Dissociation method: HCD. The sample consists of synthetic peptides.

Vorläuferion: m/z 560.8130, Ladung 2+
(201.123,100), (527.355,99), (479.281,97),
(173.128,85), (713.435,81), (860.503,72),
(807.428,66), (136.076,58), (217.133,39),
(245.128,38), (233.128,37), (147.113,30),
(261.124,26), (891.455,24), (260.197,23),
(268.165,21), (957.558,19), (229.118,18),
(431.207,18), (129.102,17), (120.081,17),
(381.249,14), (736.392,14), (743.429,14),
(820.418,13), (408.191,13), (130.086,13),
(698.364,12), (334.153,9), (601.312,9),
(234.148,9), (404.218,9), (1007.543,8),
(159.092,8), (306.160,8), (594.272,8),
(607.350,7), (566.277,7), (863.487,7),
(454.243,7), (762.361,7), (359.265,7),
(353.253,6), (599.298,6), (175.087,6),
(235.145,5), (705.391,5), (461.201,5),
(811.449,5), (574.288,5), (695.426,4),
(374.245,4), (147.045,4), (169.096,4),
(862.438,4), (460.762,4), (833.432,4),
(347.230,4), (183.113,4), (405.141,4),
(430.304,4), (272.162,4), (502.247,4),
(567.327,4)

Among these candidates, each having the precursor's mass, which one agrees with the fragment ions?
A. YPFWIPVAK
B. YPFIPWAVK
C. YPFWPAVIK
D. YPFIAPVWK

C = YPFWPAVIK.

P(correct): 0.99
Assigned peaks: 147.113 -> y1, 260.197 -> y2, 359.265 -> y3, 430.304 -> y4, 527.355 -> y5, 713.435 -> y6, 860.503 -> y7, 957.558 -> y8, 479.281 -> y8 2+, 261.124 -> b2, 408.191 -> b3, 594.272 -> b4, 762.361 -> b6, 129.102 -> y1-H2O, 130.086 -> y1-NH3, 233.128 -> a2, 566.277 -> a4, 169.096 -> int. PA, 217.133 -> int. PF-CO, 245.128 -> int. PF, 268.165 -> int. PAV, 306.160 -> int. FW-CO, 334.153 -> int. FW, 381.249 -> int. PAVI, 431.207 -> int. PFW, 454.243 -> int. WPAV, 502.247 -> int. FWPA, 599.298 -> int. PFWPA, 698.364 -> int. PFWPAV, 120.081 -> imm(F), 136.076 -> imm(Y), 159.092 -> imm(W)